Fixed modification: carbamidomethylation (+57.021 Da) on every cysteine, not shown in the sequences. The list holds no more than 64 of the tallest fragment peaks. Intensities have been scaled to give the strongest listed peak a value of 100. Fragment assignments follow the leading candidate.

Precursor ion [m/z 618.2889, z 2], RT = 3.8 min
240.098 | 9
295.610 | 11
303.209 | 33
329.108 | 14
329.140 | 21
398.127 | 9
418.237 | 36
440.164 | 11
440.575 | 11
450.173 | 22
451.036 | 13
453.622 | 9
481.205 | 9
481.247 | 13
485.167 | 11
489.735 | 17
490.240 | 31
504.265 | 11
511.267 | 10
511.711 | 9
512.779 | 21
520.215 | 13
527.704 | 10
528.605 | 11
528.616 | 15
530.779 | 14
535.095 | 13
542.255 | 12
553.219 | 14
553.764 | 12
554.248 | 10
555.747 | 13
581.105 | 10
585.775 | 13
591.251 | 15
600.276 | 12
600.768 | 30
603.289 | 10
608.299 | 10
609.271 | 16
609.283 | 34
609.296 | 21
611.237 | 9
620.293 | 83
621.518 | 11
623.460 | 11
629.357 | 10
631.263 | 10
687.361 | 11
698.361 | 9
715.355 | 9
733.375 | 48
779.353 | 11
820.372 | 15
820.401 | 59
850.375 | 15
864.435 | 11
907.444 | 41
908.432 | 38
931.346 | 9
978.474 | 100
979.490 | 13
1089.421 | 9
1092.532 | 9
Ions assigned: 303.209 [y2 +RK], 418.237 [y3 +D], 620.293 [y5 +SD], 733.375 [y6 +L], 820.401 [y7 +S], 907.444 [y8 +S], 978.474 [y9 +A], 489.735 [y9++], 553.764 [y10++ +Q], 329.140 [b3 +EQA], 715.355 [y6-H2O], 240.098 [b2-H2O], 609.296 [parent-H2O++]
Best candidate: EQASSLSDDRK, 0.99
Modified residues: none
Molecular formula: C48H82N16O22
Monoisotopic mass: 1234.5790 Da
Precursor error: -12.7 ppm
Matched intensity: 41%
Backbone bonds with an ion: 8 of 10
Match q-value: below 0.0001
Order taken from the database: S7-D8, R10-K11

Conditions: Recorded for this sample: organism: Macaca fascicularis; material: sperm. enzyme=trypsin. Mass spectrometer: timsTOF Pro.